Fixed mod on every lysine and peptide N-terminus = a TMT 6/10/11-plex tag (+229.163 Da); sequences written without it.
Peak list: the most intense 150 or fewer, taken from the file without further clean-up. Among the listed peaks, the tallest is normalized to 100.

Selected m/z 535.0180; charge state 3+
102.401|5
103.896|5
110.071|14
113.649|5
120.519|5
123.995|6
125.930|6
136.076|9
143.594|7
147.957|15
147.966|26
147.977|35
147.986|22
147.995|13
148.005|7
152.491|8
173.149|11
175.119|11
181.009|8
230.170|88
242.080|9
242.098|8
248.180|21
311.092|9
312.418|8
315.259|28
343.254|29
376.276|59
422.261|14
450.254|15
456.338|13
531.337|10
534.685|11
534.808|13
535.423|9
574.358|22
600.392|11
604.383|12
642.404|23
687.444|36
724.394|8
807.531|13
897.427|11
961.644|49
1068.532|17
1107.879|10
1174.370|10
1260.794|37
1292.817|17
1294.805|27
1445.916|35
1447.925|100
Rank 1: ILADKEVK
Reliability: 95%
Also possible: none
Calculated mass: 1602.0325 Da | Precursor mass error: -0.2 ppm | Matched intensity: 36% | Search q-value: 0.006 | Residues whose order the peaks leave open: A3-D4, E6-V7
Interpreted peaks: whole tag = 230.17, a1 = 315.26, b1 = 343.25, y1 = 376.28, b2 = 456.34, y6^2+ = 574.36, y3 = 604.38, b4 = 642.40, y4 = 961.64, y7 = 1260.79

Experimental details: Source organism: Canis lupus familiaris. Proteins were cut into peptides with trypsin. Mass spectrometer used: Orbitrap Fusion Lumos.